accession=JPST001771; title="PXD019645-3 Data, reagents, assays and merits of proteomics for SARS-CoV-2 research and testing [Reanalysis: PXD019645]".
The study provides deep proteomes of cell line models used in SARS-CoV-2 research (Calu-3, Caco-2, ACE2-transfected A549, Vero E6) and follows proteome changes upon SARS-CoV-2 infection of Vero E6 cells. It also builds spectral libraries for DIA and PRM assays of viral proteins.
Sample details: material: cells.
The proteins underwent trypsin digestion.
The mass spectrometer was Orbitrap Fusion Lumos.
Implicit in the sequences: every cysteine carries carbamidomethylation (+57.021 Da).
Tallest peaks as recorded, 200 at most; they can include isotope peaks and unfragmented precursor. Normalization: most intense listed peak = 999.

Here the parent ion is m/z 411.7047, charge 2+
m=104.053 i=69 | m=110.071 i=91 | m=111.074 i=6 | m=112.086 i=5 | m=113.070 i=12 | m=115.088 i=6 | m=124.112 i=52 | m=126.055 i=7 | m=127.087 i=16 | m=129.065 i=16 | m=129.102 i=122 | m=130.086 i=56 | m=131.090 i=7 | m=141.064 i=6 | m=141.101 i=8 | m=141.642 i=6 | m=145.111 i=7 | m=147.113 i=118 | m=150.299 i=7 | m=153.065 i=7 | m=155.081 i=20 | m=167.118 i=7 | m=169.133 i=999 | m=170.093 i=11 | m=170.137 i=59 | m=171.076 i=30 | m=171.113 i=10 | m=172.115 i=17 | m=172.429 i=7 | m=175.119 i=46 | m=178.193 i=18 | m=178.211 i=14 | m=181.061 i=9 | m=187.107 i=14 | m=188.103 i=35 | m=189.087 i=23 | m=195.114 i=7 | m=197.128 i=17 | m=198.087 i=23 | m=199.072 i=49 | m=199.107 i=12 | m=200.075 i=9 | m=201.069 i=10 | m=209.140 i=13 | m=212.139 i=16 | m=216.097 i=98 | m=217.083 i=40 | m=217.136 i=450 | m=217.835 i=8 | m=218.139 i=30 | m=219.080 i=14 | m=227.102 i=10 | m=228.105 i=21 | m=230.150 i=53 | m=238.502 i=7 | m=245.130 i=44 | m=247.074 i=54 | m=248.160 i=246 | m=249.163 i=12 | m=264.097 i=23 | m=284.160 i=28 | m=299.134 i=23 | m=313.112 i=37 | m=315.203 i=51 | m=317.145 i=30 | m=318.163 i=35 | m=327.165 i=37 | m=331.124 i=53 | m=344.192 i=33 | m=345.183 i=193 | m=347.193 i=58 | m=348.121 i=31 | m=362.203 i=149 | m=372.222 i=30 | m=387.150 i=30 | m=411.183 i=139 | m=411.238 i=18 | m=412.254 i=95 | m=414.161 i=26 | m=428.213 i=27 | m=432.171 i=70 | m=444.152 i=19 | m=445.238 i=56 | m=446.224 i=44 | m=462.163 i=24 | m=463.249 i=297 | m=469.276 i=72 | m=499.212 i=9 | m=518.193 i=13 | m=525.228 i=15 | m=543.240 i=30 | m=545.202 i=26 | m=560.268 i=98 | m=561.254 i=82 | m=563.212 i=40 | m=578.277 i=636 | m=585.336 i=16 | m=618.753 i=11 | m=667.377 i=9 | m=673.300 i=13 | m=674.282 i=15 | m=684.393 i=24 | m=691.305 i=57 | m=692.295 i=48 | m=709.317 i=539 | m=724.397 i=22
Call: LMDTNTK
Probability correct: 99%
Formula: C33H59N9O13S | Theoretical neutral mass: 821.3953 Da | Share of listed intensity explained: 58% | Cleavages seen: 6 of 6 | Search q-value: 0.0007 | Precursor neutral mass: 821.395 Da
Peak labels: 147.11 (y1), 248.16 (y2), 362.20 (y3), 463.25 (y4), 578.28 (y5), 709.32 (y6), 245.13 (b2), 129.10 (y1-18), 130.09 (y1-17), 230.15 (y2-18), 344.19 (y3-18), 445.24 (y4-18), 446.22 (y4-17), 560.27 (y5-18), 561.25 (y5-17), 691.31 (y6-18), 692.30 (y6-17), 217.14 (a2), 188.10 (TN-28 internal), 189.09 (DT-28 internal), 198.09 (TN-18 internal), 199.07 (DT-18 internal), 216.10 (TN internal), 217.08 (DT internal), 219.08 (MD-28 internal), 247.07 (MD internal), 299.13 (TNT-18 internal), 313.11 (DTN-18 internal), 317.15 (TNT internal), 331.12 (DTN internal), 348.12 (MDT internal), 432.17 (DTNT internal), 462.16 (MDTN internal), 104.05 (immonium M), 131.09 (y1-17 13C), 200.08 (DT-18 internal 13C), 218.14 (a2 13C), 249.16 (y2 13C)